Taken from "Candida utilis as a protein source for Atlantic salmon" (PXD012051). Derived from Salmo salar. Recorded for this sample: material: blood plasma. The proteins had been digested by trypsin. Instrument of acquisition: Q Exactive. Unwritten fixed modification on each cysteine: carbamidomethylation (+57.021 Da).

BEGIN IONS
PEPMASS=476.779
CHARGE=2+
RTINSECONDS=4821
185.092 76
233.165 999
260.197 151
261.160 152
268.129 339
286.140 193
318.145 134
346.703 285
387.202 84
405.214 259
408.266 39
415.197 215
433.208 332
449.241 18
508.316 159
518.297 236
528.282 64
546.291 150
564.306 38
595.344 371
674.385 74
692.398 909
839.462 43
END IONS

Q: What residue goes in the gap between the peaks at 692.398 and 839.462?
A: The peaks are 147.064 apart, matching phenylalanine (F) with residue mass 147.068.

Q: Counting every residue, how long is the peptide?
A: 8 residues in total.

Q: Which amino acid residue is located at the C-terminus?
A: That is lysine (K).

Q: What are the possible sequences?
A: IFPSTFLK - confident, 99%

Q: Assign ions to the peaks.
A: int(PS) 185.092, a2+ 233.165, y2+ 260.197, b2+ 261.160, int(PST-H2O) 268.129, int(PST) 286.140, y6++ 346.703, int(FPST) 433.208, int(STFL) 449.241, y4+ 508.316, a5+ 518.297, b5-H2O+ 528.282, b5+ 546.291, y5+ 595.344, y6-H2O+ 674.385, y6+ 692.398, y7+ 839.462

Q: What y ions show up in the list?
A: y2, y4, y5, y6 and y7.

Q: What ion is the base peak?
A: The annotation at m/z 233.165 is a2+, which stands for the first 2 residues (IF), charge 1+, minus CO.